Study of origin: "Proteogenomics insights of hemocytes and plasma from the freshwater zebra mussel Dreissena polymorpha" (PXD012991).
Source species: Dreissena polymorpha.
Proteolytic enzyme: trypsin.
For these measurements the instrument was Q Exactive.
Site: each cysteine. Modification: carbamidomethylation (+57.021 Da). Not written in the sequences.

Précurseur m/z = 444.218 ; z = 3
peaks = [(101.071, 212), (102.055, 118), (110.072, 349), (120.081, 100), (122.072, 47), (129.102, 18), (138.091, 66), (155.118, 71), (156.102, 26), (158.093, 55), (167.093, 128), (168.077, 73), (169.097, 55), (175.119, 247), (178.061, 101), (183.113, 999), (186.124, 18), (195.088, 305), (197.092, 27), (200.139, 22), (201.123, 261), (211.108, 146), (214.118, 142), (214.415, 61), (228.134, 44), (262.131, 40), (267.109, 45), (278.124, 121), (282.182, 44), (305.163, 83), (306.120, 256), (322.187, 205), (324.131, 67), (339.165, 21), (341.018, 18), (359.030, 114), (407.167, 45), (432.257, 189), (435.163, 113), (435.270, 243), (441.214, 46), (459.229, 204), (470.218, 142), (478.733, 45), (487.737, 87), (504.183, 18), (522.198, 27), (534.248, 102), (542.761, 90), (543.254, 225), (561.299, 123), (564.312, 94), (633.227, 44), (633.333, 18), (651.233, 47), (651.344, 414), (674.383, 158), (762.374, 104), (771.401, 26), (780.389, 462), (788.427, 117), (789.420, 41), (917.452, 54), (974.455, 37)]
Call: EVQGHESELFR
How sure: firm
Modified residues: none
Molecular formula: C57H87N17O20
Theoretical neutral mass: 1329.6313 Da
Share of listed intensity explained: 59%
Bonds covered: 8 of 10
Measured neutral mass: 1329.632 Da
Residues the ladder does not order: E1-Q3
Fragment annotation: 101.071: imm. Q | 102.055: a1 | 110.072: imm. H | 120.081: imm. F | 158.093: y1-NH3 | 167.093: internal GH-CO | 175.119: y1 | 195.088: internal GH | 200.139: internal VQ-CO | 201.123: a2 | 211.108: b2-H2O | 228.134: internal VQ | 267.109: internal HE | 305.163: y2-NH3 | 306.120: internal GHE-H2O | 322.187: y2 | 324.131: internal GHE | 339.165: b3-H2O | 435.270: y3 | 459.229: y7²⁺ | 478.733: y8-H2O²⁺ | 487.737: y8²⁺ | 542.761: y9-H2O²⁺ | 543.254: y9-NH3²⁺ | 564.312: y4 | 633.333: y5-H2O | 651.344: y5 | 762.374: y6-H2O | 780.389: y6 | 917.452: y7